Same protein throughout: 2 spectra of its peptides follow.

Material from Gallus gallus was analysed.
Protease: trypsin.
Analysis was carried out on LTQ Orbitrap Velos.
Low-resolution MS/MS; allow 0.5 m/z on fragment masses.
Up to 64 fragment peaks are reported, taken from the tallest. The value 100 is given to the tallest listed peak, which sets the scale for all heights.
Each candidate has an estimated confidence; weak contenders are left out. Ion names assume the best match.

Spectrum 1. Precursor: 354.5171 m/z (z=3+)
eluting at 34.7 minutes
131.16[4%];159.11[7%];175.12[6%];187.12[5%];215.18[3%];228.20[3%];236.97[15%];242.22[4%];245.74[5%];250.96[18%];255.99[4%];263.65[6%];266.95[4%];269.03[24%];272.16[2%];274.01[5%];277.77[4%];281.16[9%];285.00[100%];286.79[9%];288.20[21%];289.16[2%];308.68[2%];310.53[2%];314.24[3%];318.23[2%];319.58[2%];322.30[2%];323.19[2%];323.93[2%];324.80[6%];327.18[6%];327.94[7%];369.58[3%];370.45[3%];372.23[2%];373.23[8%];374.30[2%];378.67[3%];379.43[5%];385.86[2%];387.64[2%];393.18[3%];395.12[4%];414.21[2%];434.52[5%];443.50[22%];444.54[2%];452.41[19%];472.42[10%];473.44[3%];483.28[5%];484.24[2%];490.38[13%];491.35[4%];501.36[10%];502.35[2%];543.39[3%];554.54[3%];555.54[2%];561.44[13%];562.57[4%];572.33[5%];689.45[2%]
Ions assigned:
- y1 +R, 175.12
- y2 +I, 288.20
- y3 +W[+15.9949], 490.38
- y4 +A, 561.44
- y4++, 281.16
- y5 +Q, 689.45
- y7++ +DV, 452.41
- b2 +GT, 159.11
- b3 +D, 274.01
- b4 +V, 373.23
- b5 +Q, 501.36
- b5++, 250.96
- b6 +A, 572.33
- b6++, 286.79
- y3-H2O, 472.42
- y7-H2O++, 443.50
- a2, 131.16
- b4 isotope, 374.30
- y3-H2O isotope, 473.44
- y3 isotope, 491.35
- b5 isotope, 502.35
- y4 isotope, 562.57
Likeliest peptide: GTDVQAW[+15.9949]IR, probability 90%

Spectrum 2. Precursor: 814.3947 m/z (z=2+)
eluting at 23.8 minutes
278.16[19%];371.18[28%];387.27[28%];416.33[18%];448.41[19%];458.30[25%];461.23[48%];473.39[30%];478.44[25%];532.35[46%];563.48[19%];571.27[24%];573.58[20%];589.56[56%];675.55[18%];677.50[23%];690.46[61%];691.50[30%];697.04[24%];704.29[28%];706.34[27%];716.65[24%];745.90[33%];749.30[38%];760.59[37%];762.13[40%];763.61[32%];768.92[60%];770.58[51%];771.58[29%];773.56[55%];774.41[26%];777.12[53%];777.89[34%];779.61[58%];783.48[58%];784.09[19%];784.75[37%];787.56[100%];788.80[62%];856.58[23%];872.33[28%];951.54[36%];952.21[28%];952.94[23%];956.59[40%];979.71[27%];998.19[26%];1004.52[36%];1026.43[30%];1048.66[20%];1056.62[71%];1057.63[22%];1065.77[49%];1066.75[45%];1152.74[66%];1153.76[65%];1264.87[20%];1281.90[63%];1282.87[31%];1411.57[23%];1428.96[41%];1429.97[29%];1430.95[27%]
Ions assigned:
- y4, 461.23
- y5 +Q, 589.56
- y6 +T, 690.46
- y8 +FN, 951.54
- y9 +N, 1065.77
- y10 +S, 1152.74
- y11 +E, 1281.90
- y12 +F, 1428.96
- b5, 563.48
- b6 +N, 677.50
- y9-NH3, 1048.66
- b4-H2O, 458.30
- a4, 448.41
- y6 isotope, 691.50
- y11 isotope, 1282.87
- y12 isotope, 1429.97
Likeliest peptide: AKFESNFNTQATNR, probability 99%

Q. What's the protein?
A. Lysozyme C (LYZ, P00698).

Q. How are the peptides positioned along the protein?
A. AKFESNFNTQATNR (50-63), GTDVQAWIR (135-143).

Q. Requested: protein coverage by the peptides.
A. Of 147 residues, they cover 23 (16%).